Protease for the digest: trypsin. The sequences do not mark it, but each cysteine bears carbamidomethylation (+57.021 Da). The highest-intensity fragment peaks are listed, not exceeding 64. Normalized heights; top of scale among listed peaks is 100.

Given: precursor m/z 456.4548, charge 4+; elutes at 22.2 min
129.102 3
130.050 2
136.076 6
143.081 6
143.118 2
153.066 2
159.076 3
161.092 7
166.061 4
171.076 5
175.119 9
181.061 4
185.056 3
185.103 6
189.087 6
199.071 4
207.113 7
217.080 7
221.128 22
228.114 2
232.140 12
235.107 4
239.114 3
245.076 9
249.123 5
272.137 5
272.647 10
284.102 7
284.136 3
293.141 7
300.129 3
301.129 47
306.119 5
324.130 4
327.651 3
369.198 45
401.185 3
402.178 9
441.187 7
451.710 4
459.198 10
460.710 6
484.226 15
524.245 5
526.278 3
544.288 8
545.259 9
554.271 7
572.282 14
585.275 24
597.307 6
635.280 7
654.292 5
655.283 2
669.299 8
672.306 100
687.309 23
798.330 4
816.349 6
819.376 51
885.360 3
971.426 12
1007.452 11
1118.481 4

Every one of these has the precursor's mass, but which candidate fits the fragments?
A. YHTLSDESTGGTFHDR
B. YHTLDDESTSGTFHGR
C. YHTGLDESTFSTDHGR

Chosen: C (YHTGLDESTFSTDHGR).

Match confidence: 98%
Fragment matches:
- Y immonium, 136.08
- internal-TG, 159.08
- internal-ST-CO, 161.09
- internal-ST-H2O, 171.08
- y(1), 175.12
- y(3)++, 185.10
- internal-ST, 189.09
- internal-ES-H2O, 199.07
- internal-FS-CO, 207.11
- internal-ES, 217.08
- internal-TF-CO, 221.13
- y(2), 232.14
- internal-FS, 235.11
- internal-HT, 239.11
- internal-DE, 245.08
- internal-TF, 249.12
- y(5)-H2O++, 284.14
- y(5)++, 293.14
- b(2), 301.13
- y(6)-H2O++, 327.65
- y(3), 369.20
- y(7)-H2O++, 401.19
- b(3), 402.18
- b(4)-H2O, 441.19
- y(8)-H2O++, 451.71
- b(4), 459.20
- y(8)++, 460.71
- y(4), 484.23
- a(5), 544.29
- b(5)-H2O, 554.27
- b(5), 572.28
- y(5), 585.28
- y(6)-H2O, 654.29
- y(6)-NH3, 655.28
- b(6)-H2O, 669.30
- y(6), 672.31
- b(6), 687.31
- b(7), 816.35
- y(7), 819.38
- y(9), 1007.45
- y(10)-H2O, 1118.48